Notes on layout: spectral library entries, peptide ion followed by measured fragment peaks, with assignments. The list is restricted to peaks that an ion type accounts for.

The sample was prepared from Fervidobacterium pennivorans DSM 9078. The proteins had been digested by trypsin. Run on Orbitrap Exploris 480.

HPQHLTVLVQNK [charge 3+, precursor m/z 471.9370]
129.102 999 y1-H2O
130.086 228 y1-NH3
147.113 476 y1
173.129 175 internal TV-CO
185.165 236 internal VL-CO
197.128 294 internal LT-H2O
201.123 165 internal TV
213.160 295 internal VL
215.137 129 internal LT
226.120 337 internal PQ
228.135 382 internal VQ
235.119 212 b2
243.111 84 internal QN
244.128 130 y2-NH3
250.622 395 b4 2+
251.152 86 internal HL
261.155 472 y2
266.126 73 internal QH
307.164 227 b5 2+
314.207 136 internal LTV
335.180 131 a3
345.167 337 b3-H2O
348.682 715 b6-H2O 2+
357.688 459 b6 2+
363.177 305 b3
371.203 249 y3-H2O
372.186 385 y3-NH3
389.215 248 y3
398.218 339 b7-H2O 2+
407.218 248 b7 2+
463.761 152 b8 2+
482.226 257 b4-H2O
488.283 446 y4
500.236 801 b4
601.366 546 y5
613.324 79 b5
638.876 67 y11 2+
696.358 124 b6-H2O
801.481 304 y7
813.435 146 b7
914.576 64 y8
Probability: 99%